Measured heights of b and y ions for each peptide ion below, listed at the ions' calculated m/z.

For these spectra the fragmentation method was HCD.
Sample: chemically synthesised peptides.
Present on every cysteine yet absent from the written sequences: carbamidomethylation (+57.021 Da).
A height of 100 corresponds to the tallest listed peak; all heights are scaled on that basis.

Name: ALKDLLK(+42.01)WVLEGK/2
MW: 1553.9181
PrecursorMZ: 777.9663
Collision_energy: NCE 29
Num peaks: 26
147.11 8 y1
185.13 6 b2
204.13 45 y2
313.22 4 b3
333.18 27 y3
428.25 28 b4
446.26 40 y4
505.81 3 b8²⁺
541.33 22 b5
545.33 21 y5
555.34 4 b9²⁺
654.42 19 b6
685.91 100 y11²⁺
731.41 45 y6
742.45 13 y12²⁺
824.52 24 b7
901.51 44 y7
1010.60 13 b8
1014.60 41 y8
1109.67 21 b9
1127.68 25 y9
1222.76 11 b10
1242.71 61 y10
1351.80 12 b11
1370.80 14 y11
1408.82 1 b12

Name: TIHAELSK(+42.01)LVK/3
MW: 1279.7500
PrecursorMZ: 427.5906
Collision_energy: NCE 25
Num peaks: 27
147.11 31 y1
180.14 2 y3²⁺
215.14 9 b2
246.18 29 y2
265.19 3 y4²⁺
276.64 16 b5²⁺
308.71 23 y5²⁺
333.18 6 b6²⁺
352.20 13 b3
359.27 38 y3
365.25 11 y6²⁺
376.70 3 b7²⁺
423.24 13 b4
461.75 11 b8²⁺
465.29 3 y8²⁺
529.37 59 y4
533.82 32 y9²⁺
552.28 88 b5
590.36 17 y10²⁺
616.40 100 y5
665.36 28 b6
729.49 14 y6
752.39 3 b7
858.53 2 y7
922.50 10 b8
929.57 3 y8
1035.58 2 b9

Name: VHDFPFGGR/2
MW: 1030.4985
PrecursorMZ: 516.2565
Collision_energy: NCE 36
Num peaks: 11
175.12 9 y1
237.13 59 b2
289.16 4 y3
352.16 33 b3
436.23 4 y4
466.72 33 y8²⁺
499.23 7 b4
533.28 65 y5
680.35 100 y6
795.38 84 y7
932.44 3 y8

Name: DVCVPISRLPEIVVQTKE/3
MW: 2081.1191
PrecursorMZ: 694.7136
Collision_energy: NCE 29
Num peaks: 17
148.06 1 y1
215.10 7 b2
276.16 4 y2
375.13 30 b3
377.20 4 y3
464.24 1 b8²⁺
474.20 4 b4
505.26 3 y4
521.79 1 y9²⁺
604.33 4 y5
699.90 2 y12²⁺
703.40 2 y6
756.44 2 y13²⁺
804.97 100 y14²⁺
854.50 11 y15²⁺
934.52 13 y16²⁺
1042.58 2 y9